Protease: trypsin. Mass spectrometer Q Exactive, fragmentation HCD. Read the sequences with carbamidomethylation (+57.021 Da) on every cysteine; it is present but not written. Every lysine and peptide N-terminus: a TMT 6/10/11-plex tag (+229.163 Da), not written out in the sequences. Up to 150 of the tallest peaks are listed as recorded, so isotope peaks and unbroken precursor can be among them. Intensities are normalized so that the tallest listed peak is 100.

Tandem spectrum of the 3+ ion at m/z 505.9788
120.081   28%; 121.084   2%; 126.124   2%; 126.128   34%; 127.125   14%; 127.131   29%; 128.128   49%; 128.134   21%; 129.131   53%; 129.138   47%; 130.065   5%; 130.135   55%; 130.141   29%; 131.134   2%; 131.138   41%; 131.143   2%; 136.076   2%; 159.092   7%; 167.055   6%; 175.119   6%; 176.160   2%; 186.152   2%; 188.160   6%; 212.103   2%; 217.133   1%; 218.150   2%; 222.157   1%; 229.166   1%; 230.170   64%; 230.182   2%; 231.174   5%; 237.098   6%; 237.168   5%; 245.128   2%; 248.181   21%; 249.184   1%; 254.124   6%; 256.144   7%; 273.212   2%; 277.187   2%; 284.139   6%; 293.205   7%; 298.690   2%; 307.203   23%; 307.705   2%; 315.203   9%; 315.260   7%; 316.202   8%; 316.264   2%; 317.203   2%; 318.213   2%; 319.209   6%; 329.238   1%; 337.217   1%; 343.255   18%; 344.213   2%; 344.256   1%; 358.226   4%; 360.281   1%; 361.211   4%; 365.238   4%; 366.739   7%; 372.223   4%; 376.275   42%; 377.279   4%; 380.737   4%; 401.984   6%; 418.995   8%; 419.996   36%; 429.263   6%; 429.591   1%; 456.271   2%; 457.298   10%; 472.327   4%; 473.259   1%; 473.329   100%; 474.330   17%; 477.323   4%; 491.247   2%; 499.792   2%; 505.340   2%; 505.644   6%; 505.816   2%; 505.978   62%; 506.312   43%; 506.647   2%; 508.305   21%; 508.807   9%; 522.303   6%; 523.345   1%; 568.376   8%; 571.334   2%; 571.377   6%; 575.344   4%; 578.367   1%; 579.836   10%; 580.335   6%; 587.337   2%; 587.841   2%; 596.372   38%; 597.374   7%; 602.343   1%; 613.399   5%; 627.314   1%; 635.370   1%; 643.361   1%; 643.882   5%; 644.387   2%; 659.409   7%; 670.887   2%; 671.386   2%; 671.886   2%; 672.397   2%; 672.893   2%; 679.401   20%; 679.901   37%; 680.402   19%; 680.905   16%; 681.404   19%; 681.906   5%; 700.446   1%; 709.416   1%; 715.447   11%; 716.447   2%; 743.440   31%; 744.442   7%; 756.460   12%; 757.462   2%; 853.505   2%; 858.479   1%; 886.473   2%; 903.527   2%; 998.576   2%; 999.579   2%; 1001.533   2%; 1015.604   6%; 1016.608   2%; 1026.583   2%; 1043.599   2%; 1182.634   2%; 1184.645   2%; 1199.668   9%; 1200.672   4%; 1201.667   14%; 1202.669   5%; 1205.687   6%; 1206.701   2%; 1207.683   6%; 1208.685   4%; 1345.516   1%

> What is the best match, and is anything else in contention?
INRFPWPK (prob. 99%)

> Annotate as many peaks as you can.
imm F 120.081, imm F isotope 121.084, reporter 126.124, reporter 126.128, reporter 127.125, reporter 127.131, reporter 128.128, reporter 128.134, reporter 129.131, reporter 129.138, reporter 130.135, reporter 130.141, reporter 131.134, reporter 131.138, reporter 131.143, imm W 159.092, int FP-CO 217.133, cleaved tag 230.170, cleaved tag isotope 231.174, y2++ 237.168, int FP 245.128, int PW-CO 256.144, int PW 284.139, b3-NH3++ 298.690, b3++ 307.203, b3++ isotope 307.705, a1 315.260, a1 isotope 316.264, b1 343.255, b1 isotope 344.256, b4-NH3++ 372.223, y1 376.275, y1 isotope 377.279, b4++ 380.737, b5++ 429.263, b2 457.298, y2 473.329, y2 isotope 474.330, parent+++ 505.978, parent+++ isotope 506.312, parent+++ 2nd isotope 506.647, b6++ 522.303, y7++ 587.337, b3-NH3 596.372, b3-NH3 isotope 597.374, b3 613.399, y3 659.409, b4-NH3 743.440, b4-NH3 isotope 744.442, y4 756.460, y4 isotope 757.462, y5 903.527, a6 1015.604, a6 isotope 1016.608, b6 1043.599